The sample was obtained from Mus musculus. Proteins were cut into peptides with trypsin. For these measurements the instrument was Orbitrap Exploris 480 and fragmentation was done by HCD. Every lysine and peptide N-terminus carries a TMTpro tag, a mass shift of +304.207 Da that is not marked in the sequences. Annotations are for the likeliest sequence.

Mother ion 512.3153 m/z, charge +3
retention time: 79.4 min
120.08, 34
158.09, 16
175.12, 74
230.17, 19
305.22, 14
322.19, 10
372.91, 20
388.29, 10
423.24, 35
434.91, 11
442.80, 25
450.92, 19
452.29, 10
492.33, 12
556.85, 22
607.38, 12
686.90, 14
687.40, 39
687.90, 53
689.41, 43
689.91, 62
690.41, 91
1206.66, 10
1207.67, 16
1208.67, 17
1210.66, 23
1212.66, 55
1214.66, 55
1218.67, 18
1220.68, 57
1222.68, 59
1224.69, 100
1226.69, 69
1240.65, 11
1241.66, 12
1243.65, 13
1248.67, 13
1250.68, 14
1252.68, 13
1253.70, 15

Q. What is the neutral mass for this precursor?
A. 1533.924 Da, the result of (m/z minus 1.00728) times 3.

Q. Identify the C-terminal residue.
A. Arginine (R).

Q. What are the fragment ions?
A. [(175.12, "y(1) +R"), (322.19, "y(2) +F"), (423.24, "y(3) +T"), (452.29, "b(1) +F"), (442.80, "b(2)^2+ +K"), (492.33, "b(3)^2+ +V"), (556.85, "b(4)^2+ +E"), (607.38, "b(5)^2+ +T"), (158.09, "y(1)-NH3"), (120.08, "F immonium"), (305.22, "tag ion")]

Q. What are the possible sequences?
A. FKVETFR
How sure: 99%